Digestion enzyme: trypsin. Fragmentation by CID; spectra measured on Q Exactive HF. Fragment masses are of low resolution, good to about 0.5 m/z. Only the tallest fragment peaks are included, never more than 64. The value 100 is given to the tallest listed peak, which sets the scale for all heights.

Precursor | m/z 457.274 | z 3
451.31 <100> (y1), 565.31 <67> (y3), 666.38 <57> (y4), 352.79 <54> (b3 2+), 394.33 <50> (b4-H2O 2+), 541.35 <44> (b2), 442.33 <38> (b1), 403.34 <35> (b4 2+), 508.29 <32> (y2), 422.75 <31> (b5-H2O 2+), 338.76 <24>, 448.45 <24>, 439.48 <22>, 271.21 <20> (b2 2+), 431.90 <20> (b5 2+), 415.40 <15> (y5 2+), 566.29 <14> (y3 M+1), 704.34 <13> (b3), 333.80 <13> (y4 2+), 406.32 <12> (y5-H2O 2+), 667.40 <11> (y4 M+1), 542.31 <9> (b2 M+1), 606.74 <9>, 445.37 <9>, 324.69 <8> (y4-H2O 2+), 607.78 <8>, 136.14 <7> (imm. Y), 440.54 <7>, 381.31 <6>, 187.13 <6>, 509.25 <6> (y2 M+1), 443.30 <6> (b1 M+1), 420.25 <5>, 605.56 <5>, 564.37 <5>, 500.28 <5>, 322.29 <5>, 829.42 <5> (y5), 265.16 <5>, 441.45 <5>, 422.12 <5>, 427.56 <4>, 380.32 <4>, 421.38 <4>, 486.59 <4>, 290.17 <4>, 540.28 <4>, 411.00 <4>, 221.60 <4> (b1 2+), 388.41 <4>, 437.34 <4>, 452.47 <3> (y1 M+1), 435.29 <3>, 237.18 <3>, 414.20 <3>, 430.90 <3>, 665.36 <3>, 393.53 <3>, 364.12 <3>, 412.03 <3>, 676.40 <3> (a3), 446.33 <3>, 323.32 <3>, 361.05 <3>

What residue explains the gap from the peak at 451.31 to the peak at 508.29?
The distance between the peaks is 56.98, which fits the residue mass of glycine (G), 57.02.

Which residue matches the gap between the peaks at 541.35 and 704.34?
The match is tyrosine (Y): gap 162.99, residue mass 163.06.

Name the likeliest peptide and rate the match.
(+304.21)-HVYTGGK(+304.21) (confidence 0.99)

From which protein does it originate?
Transducin-like enhancer protein 1 (TLE1, Q04724), residues 498 to 504; it is shared, with other genes numbering 3.

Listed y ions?
y1, y2, y3, y4 and y5.

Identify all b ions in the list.
b1, b2, b3, b4 and b5.